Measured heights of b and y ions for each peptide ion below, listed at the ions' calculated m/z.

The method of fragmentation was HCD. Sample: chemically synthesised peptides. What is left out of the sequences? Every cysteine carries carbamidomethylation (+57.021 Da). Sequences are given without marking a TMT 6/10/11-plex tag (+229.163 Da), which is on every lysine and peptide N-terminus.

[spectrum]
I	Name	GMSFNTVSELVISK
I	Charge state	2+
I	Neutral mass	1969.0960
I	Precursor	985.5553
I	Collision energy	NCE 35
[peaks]
- 287.192 : 14 "b1"
- 376.276 : 63 "y1"
- 418.232 : 25 "b2"
- 463.308 : 100 "y2"
- 505.264 : 29 "b3"
- 576.392 : 74 "y3"
- 652.333 : 27 "b4"
- 675.460 : 32 "y4"
- 766.376 : 32 "b5"
- 788.544 : 31 "y5"
- 867.423 : 37 "b6"
- 917.587 : 13 "y6"
- 966.492 : 41 "b7"
- 1004.619 : 63 "y7"
- 1053.524 : 17 "b8"
- 1103.687 : 17 "y8"
- 1182.566 : 44 "b9"
- 1204.735 : 17 "y9"
- 1295.650 : 45 "b10"
- 1318.778 : 14 "y10"
- 1394.719 : 46 "b11"
- 1465.846 : 6 "y11"
- 1507.803 : 25 "b12"
- 1552.878 : 7 "y12"

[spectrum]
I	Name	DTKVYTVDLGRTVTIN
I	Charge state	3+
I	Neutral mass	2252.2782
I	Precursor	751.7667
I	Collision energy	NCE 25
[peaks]
- 133.061 : 21 "y1"
- 345.197 : 14 "b1"
- 402.255 : 7 "b3++"
- 451.789 : 21 "b4++"
- 533.321 : 21 "b5++"
- 583.845 : 21 "b6++"
- 633.379 : 29 "b7++"
- 690.892 : 100 "b8++"
- 747.434 : 64 "b9++"
- 760.431 : 7 "y7"
- 873.515 : 29 "y8"
- 1004.578 : 7 "b14++"

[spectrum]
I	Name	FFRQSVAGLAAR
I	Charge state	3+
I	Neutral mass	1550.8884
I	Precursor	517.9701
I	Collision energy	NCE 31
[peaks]
- 175.119 : 60 "y1"
- 340.708 : 40 "b3++"
- 487.299 : 40 "y5"
- 558.336 : 60 "y6"
- 561.817 : 20 "b8++"
- 618.359 : 60 "b9++"
- 653.877 : 100 "b10++"
- 689.396 : 60 "b11++"
- 744.436 : 20 "y8"
- 872.495 : 20 "y9"

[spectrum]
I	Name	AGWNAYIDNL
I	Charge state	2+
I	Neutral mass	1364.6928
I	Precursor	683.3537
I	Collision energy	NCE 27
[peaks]
- 246.145 : 18 "y2"
- 361.172 : 15 "y3"
- 474.256 : 8 "y4"
- 658.351 : 21 "b4"
- 729.388 : 89 "b5"
- 892.451 : 100 "b6"
- 1005.536 : 43 "b7"
- 1120.562 : 28 "b8"

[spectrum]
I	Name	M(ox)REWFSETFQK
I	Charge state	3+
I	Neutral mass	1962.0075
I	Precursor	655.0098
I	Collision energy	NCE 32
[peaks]
- 252.671 : 6 "y2++"
- 267.157 : 4 "b2++"
- 326.205 : 12 "y3++"
- 331.678 : 11 "b3++"
- 376.276 : 81 "y1"
- 376.729 : 6 "y4++"
- 424.718 : 6 "b4++"
- 441.250 : 2 "y5++"
- 484.766 : 4 "y6++"
- 498.252 : 9 "b5++"
- 504.334 : 100 "y2"
- 541.768 : 9 "b6++"
- 606.289 : 37 "b7++"
- 651.403 : 82 "y3"
- 656.813 : 27 "b8++"
- 662.349 : 2 "b3"
- 730.348 : 14 "b9++"
- 752.450 : 66 "y4"
- 793.912 : 27 "y10++"
- 881.493 : 19 "y5"
- 968.525 : 28 "y6"
- 995.497 : 3 "b5"
- 1115.593 : 7 "y7"
- 1211.572 : 5 "b7"
- 1301.673 : 8 "y8"
- 1430.715 : 3 "y9"
- 1587.746 : 3 "b10"